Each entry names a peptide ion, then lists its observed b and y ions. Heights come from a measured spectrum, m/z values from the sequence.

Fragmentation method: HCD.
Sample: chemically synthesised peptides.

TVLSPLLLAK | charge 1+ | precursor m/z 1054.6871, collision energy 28
201.123(10) b2
314.207(7) b3
331.234(12) y3
401.239(13) b4
444.318(23) y4
611.376(28) b6
654.455(100) y6
724.460(37) b7
741.487(36) y7
837.544(26) b8
854.571(26) y8
908.582(16) b9

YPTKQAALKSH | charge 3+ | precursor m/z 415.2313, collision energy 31
156.077(37) y1
242.648(4) y4^2+
243.109(33) y2
261.123(6) b2
278.166(4) y5^2+
313.685(3) y6^2+
345.184(3) b6^2+
362.171(1) b3
371.204(21) y3
377.714(1) y7^2+
437.245(3) b8^2+
441.761(23) y8^2+
484.288(27) y4
490.266(3) b4
492.285(44) y9^2+
501.293(1) b9^2+
540.812(100) y10^2+
555.325(18) y5
618.325(1) b5
626.362(21) y6
689.362(2) b6
754.421(14) y7
760.399(2) b7
882.516(5) y8
983.563(3) y9

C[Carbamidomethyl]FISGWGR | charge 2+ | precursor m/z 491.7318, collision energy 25
232.140(5) y2
308.106(61) b2
338.182(2) y6^2+
418.220(4) y3
421.190(21) b3
475.241(24) y4
508.222(4) b4
562.273(94) y5
675.357(100) y6
822.426(9) y7

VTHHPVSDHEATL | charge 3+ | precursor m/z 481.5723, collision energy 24
132.102(52) y1
201.123(31) b2
233.150(71) y2
238.124(4) b4^2+
286.651(2) b5^2+
304.187(5) y3
336.185(24) b6^2+
338.182(13) b3
379.701(2) b7^2+
433.229(2) y4
436.211(6) y8^2+
475.241(41) b4
484.738(44) y9^2+
505.744(27) b9^2+
553.267(13) y10^2+
570.265(52) b10^2+
572.294(1) b5
605.784(100) b11^2+
621.797(67) y11^2+
656.307(56) b12^2+
671.362(2) b6
672.321(65) y12^2+
685.315(1) y6
772.347(18) y7
871.416(2) y8
968.468(17) y9
1105.527(3) y10

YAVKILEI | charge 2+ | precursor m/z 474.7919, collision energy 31
132.102(98) y1
235.108(100) b2
261.145(14) y2
334.176(18) b3
344.723(2) b6^2+
374.229(7) y3
462.271(18) b4
487.313(5) y4
575.355(56) b5
615.408(37) y5
688.439(39) b6
714.476(60) y6
785.513(33) y7
817.482(34) b7